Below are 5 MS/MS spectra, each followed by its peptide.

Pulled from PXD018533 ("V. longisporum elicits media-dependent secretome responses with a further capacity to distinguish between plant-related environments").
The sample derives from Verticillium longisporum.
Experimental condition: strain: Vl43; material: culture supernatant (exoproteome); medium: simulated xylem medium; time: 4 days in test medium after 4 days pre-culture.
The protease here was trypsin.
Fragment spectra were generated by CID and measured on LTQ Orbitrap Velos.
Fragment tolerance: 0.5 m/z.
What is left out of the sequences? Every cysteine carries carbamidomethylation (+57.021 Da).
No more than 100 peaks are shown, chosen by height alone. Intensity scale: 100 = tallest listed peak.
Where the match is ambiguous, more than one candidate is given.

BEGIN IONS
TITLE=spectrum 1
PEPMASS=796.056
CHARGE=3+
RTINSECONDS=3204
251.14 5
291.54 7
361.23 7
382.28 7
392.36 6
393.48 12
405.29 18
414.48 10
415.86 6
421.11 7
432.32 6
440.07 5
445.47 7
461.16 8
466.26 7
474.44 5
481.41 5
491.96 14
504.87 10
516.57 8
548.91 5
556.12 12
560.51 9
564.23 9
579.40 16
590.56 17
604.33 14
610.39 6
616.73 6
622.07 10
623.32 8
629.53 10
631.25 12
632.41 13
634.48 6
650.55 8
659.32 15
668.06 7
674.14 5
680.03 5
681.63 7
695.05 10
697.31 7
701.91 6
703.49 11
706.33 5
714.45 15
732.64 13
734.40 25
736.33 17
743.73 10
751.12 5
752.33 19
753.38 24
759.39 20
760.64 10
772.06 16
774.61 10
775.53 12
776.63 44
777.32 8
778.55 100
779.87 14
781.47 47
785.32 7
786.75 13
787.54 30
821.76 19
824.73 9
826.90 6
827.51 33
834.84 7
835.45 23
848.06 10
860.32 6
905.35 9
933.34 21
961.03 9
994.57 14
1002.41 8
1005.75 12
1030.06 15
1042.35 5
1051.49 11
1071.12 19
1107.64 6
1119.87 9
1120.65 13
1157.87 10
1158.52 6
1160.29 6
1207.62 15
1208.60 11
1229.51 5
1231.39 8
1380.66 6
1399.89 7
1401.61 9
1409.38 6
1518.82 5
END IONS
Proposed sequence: VWPGMYTPFQPTLSGGGGSGYVK (probable)
Bonds covered: 10 of 22
Fragment annotation: 466.26 (y4), 610.39 (y6), 781.47 (y9), 590.56 (y13^2), 776.63 (y16^2), 826.90 (y17^2), 734.40 (b6), 835.45 (b7), 1207.62 (b10), 703.49 (b12^2), 1518.82 (b13), 961.03 (b19^2), 1071.12 (b21^2), 1120.65 (b22^2), 392.36 (y3-NH3), 751.12 (b13-H2O^2), 1051.49 (y21^2 or a9), 1208.60 (b10 13C)

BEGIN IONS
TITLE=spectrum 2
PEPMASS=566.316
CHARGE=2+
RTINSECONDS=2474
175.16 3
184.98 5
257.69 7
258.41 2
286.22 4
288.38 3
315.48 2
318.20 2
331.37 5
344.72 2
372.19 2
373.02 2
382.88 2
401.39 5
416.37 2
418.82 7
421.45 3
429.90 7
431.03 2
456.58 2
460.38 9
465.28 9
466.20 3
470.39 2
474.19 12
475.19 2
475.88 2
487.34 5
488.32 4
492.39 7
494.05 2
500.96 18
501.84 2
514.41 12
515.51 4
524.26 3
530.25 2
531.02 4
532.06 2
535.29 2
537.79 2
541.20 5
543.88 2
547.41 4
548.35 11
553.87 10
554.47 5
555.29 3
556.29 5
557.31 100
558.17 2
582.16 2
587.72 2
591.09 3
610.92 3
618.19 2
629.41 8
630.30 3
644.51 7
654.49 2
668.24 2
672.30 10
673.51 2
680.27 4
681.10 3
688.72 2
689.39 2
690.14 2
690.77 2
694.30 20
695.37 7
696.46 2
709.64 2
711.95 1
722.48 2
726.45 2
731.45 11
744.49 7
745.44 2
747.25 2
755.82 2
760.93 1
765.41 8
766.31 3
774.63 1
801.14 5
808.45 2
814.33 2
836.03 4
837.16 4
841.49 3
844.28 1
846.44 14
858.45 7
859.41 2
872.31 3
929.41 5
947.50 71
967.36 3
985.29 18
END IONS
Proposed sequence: AITDSALEALK (confident)
Bonds covered: 7 of 10
Fragment annotation: 331.37 (y3), 460.38 (y4), 731.45 (y7), 846.44 (y8), 947.50 (y9), 474.19 (y9^2), 184.98 (b2), 286.22 (b3), 672.30 (b7), 872.31 (b9), 985.29 (b10), 556.29 (y5-NH3), 929.41 (y9-H2O), 465.28 (y9-H2O^2), 541.20 (b6-H2O), 557.31 (precursor-H2O^2)

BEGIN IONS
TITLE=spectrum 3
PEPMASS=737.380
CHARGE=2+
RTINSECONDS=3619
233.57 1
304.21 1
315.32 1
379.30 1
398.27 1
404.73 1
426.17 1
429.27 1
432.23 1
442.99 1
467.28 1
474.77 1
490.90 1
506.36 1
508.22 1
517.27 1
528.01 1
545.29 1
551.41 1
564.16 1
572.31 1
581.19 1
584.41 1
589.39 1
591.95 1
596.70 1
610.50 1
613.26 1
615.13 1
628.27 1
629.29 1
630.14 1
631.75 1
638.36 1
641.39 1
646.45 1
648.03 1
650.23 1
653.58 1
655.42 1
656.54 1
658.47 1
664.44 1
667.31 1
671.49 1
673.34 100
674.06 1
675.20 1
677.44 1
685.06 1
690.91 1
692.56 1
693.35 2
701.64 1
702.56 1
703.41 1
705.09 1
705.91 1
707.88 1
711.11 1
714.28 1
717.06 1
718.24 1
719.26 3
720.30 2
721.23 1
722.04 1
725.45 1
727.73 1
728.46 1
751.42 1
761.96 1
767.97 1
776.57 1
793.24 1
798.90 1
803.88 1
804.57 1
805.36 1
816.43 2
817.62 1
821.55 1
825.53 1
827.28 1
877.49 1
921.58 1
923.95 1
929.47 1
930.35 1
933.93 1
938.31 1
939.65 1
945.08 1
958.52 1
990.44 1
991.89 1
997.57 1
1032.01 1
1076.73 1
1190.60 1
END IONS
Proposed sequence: IGLNFIYWYER (probable)
Bonds covered: 0 of 10
Fragment annotation: none

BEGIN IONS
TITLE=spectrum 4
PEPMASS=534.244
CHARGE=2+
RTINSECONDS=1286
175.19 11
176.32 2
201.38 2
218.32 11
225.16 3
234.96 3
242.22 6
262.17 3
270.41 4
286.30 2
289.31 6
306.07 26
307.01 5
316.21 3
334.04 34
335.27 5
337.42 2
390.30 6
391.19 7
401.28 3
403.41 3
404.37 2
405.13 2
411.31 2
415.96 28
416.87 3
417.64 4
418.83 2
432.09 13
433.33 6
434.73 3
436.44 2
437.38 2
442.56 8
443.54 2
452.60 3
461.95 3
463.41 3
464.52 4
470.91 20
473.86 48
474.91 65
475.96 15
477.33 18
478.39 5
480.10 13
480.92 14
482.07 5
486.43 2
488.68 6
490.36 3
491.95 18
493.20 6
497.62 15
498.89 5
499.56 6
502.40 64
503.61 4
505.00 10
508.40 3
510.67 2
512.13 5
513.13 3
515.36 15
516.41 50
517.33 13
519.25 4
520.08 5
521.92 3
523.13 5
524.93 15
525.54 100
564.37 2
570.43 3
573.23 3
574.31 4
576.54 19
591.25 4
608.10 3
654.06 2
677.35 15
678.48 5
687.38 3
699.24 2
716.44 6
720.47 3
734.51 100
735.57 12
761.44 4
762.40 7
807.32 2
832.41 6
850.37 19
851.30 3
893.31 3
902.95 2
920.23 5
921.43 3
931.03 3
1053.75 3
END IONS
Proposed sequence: M[Oxidation]WGTVSGDAK (confident)
Bonds covered: 6 of 9
Fragment annotation: 218.32 (y2), 390.30 (y4), 477.33 (y5), 576.54 (y6), 677.35 (y7), 734.51 (y8), 334.04 (b2), 391.19 (b3), 591.25 (b5), 850.37 (b8), 716.44 (y8-H2O), 573.23 (b5-H2O), 832.41 (b8-H2O), 306.07 (a2), 525.54 (precursor-H2O^2), 478.39 (y5 13C), 735.57 (y8 13C), 851.30 (b8 13C)

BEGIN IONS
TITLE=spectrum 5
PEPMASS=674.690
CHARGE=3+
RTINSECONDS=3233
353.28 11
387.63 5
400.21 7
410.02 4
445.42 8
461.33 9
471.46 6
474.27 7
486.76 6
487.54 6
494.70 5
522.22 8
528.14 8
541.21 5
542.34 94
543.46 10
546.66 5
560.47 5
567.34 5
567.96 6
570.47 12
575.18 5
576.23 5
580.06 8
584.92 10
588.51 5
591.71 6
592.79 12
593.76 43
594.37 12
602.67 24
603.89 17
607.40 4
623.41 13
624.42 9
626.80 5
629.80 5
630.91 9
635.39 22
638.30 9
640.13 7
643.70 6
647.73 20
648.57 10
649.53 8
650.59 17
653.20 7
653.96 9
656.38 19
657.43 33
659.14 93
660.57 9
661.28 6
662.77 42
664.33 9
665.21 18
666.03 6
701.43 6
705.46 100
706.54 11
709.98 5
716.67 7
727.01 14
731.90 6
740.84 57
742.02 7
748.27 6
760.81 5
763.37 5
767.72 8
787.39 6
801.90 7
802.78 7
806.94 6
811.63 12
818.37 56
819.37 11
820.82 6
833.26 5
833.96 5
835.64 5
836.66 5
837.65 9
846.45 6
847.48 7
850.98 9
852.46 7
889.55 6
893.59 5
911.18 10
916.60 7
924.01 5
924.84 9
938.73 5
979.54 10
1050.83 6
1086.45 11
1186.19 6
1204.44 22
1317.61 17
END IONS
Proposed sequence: ATGAVAVLYDATALYPGSGPK (probable)
Bonds covered: 7 of 20
Fragment annotation: 542.34 (y6), 705.46 (y7), 353.28 (y7^2), 818.37 (y8), 889.55 (y9), 727.01 (y14^2), 400.21 (b5), 570.47 (b7), 846.45 (b9), 1204.44 (b13), 602.67 (b13^2), 1317.61 (b14), 659.14 (b14^2), 740.84 (b15^2), 593.76 (b13-H2O^2), 650.59 (b14-H2O^2), 445.42 (y5 or y9^2), 543.46 (y6 13C), 706.54 (y7 13C), 819.37 (y8 13C)